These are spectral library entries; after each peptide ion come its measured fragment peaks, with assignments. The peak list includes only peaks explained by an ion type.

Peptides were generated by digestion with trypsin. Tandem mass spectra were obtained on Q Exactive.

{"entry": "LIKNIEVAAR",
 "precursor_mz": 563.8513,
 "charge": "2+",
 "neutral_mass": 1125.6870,
 "moz": [175.119,199.180,200.139,227.175,228.134,317.193,356.228,357.176,416.261,442.252,450.766,469.313,485.272,507.309,545.303,555.337,658.387,755.404,772.430,883.501,900.525,1013.609],
 "height": [52,48,17,10,10,6,4,2,17,8,38,7,4,5,26,2,33,10,100,6,61,2],
 "ann": ["y1+","a2+","int NI-CO","b2+","int NI","y3+","int IKN","int NIE","y4+","y8-NH3++","y8++","b4+","int KNIE","y9++","y5+","parent-NH3++","y6+","y7-NH3+","y7+","y8-NH3+","y8+","y9+"]}
Confidence in the match: near certain